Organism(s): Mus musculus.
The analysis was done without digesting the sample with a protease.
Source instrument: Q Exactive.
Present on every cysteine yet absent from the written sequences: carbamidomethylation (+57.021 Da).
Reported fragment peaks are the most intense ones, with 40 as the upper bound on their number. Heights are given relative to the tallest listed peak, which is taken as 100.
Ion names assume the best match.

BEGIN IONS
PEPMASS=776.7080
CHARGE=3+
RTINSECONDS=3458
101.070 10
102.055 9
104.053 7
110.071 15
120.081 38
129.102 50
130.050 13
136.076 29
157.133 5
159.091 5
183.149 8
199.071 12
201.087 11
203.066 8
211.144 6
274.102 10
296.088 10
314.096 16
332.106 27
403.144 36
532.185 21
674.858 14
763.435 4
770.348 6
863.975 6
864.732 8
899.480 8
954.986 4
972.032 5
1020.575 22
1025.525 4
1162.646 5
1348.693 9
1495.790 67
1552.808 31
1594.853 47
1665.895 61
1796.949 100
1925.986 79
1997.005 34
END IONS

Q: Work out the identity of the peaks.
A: 1020.575 y(8) | 1162.646 y(10) | 674.858 y(12)^2 | 1495.790 y(13) | 1594.853 y(14) | 1665.895 y(15) | 1796.949 y(16) | 1925.986 y(17) | 1997.005 y(18) | 130.050 b(1) | 332.106 b(3) | 403.144 b(4) | 532.185 b(5) | 129.102 y(1)-H2O | 954.986 y(17)-NH3^2 | 199.071 b(2)-H2O | 314.096 b(3)-H2O | 102.055 a(1) | 201.087 int(AE) | 203.066 int(SD) | 274.102 int(SDA) | 104.053 M immonium | 120.081 F immonium | 136.076 Y immonium

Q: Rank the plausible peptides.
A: [Acetyl]-SSDAEMAVFGEAAPYLRKSEK
Probability: 99%

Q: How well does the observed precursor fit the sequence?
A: m/z (calc) = 776.7107; error = -3.5 ppm.

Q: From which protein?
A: Myosin-2 (Myh2, G3UW82), residues 2 to 22; the same sequence is also encoded elsewhere (other genes: 2).

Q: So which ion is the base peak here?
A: Assignment for m/z 1796.949: y(16), i.e. the last 16 residues (MAVFGEAAPYLRKSEK), charge 1+.